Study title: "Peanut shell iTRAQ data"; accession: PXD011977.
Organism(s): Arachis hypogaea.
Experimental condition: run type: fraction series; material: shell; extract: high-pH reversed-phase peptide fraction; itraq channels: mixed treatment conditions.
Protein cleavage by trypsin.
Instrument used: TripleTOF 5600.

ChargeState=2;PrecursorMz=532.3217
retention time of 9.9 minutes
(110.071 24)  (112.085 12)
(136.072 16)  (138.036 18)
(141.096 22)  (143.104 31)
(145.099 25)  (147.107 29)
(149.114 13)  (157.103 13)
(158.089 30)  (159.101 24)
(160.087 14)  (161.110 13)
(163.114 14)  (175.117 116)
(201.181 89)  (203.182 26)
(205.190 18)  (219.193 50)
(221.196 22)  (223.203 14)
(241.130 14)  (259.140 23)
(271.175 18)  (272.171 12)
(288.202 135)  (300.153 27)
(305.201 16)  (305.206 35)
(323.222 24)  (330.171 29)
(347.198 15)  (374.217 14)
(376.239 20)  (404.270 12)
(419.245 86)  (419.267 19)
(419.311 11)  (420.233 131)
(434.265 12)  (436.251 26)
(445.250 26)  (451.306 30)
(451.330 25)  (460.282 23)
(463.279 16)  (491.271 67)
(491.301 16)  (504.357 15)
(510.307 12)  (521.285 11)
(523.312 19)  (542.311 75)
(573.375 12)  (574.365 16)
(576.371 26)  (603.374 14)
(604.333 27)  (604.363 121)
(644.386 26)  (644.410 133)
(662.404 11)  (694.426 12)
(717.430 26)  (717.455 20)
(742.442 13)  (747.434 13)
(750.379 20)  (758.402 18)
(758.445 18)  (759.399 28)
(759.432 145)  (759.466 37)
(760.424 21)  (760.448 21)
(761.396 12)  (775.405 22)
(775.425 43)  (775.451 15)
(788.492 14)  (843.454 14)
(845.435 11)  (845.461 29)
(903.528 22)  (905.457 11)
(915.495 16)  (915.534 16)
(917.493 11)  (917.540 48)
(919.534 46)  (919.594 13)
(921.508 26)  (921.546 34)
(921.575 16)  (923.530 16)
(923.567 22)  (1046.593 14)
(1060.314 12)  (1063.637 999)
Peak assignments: y1 +R = 175.117 | y3 +AT = 347.198 | y4 +I = 460.282 | y5 +L = 573.375 | y6 +A = 644.410 | b1 +[+304.2054]-D = 420.233 | b2 +A = 491.271 | b3 +L = 604.363 | b4 +I = 717.455 | b5 +A = 788.492 | y1-NH3 = 158.089 | y2-NH3 = 259.140 | y3-NH3 = 330.171 | a2 = 463.279 | a3 = 576.371 | precursor-H2O++ = 523.312 | precursor = 1063.637 | imm. R-NH3 = 112.085
First choice: [+304.2054]-DALIATR
Match confidence: 0.99
Modifications: an iTRAQ 8-plex tag on the N-terminus
Elemental formula: C39[13C]7H82N13[15N]O14
Monoisotopic mass: 1062.6340 Da
Mass error: -4.9 ppm
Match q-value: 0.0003
Protein match: ornithine carbamoyltransferase (Ahy_B06g086135, A0A444YWV9)
Species: Arachis hypogaea
Observed mass: 1062.629 Da